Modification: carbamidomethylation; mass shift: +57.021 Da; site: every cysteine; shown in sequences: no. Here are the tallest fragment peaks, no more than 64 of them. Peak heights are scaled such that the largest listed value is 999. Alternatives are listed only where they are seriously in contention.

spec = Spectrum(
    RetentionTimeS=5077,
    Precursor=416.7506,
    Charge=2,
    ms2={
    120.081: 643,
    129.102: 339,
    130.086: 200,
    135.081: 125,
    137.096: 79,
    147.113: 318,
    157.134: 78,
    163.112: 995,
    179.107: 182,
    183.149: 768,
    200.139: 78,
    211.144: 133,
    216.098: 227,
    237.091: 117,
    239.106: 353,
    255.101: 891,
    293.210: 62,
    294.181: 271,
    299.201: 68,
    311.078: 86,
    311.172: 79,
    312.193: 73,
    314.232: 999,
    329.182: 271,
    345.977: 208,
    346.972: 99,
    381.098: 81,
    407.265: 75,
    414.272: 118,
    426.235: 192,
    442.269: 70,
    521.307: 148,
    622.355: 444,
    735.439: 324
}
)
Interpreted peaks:
* 147.113 = y1 +K
* 294.181 = y2 +F
* 407.265 = y3 +L
* 521.307 = y4 +N
* 622.355 = y5 +T
* 735.439 = y6 +L
* 211.144 = b2 +PL
* 312.193 = b3 +T
* 426.235 = b4 +N
* 129.102 = y1-H2O
* 130.086 = y1-NH3
* 183.149 = a2
* 311.172 = LTN-H2O internal
* 329.182 = LTN internal
* 442.269 = LTNL internal
* 120.081 = immonium F
Candidate sequences: {"PLTNLFK": 0.99}
Precursor mass error: +1.4 ppm
Share of listed intensity explained: 47%
Bond coverage: 6 of 6
Protein match: Exportin-2 (CSE1L, P55060)
Species: Homo sapiens
Observed mass: 831.487 Da
Cleavage: one end was not made by the enzyme

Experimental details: The sample is from Homo sapiens. Sample conditions: strain: SMS-CTR; material: rhabdomyosarcoma cell line; genotype: HRAS Q61K mutant; extract: multiplexed kinase inhibitor bead enrichment. Enzyme used for proteolysis: trypsin. The spectra come from Q Exactive HF, and fragmentation was by HCD.